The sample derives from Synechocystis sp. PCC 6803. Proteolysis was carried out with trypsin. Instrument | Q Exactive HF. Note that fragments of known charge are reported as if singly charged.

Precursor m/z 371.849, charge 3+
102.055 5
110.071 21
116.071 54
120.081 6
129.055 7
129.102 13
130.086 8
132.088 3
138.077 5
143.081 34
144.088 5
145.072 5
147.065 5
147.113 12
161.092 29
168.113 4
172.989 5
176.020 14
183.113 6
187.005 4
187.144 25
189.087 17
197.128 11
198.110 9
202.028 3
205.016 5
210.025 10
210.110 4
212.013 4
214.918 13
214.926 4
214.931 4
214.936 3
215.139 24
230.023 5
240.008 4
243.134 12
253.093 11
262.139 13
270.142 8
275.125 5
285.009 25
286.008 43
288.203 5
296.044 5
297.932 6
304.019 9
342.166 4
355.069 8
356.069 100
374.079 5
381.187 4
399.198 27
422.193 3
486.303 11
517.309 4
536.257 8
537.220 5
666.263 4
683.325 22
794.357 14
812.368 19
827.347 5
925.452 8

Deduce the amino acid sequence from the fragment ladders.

For precursor m/z 371.849 and charge 3+: neutral mass 1112.525 Da.

The y-ion series, read from the C-terminus, with a start of 19.018 (water plus a proton):
y1 147.113: +128.095 = K
y2 262.139: +115.026 = D
y3 399.198: +137.059 = H
y4 536.257: +137.059 = H
y5 683.325: +147.068 = F
y6 812.368: +129.043 = E
y7 925.452: +113.084 = L/I
Final y -> MH+: 188.08 = possibly G + M, or S + T

Together the steps give {188.08}LEFHHDK, with each open stretch written as its mass. Mass does not tell L from I, so L stands for either.

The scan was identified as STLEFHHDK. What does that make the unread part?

188.08 Da is ST, whose residues add up to 188.080.
Calculated mass 1112.525 Da; observed 1112.525 Da.

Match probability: 0.99
Fragment annotation:
147.113  y1
262.139  y2
399.198  y3
536.257  y4
683.325  y5
342.166  y5^2
812.368  y6
925.452  y7
189.087  b2
129.102  y1-H2O
130.086  y1-NH3
381.187  y3-H2O
794.357  y6-H2O
161.092  a2
422.193  int FHH
537.220  int FHHD
102.055  immonium E
110.071  immonium H
120.081  immonium F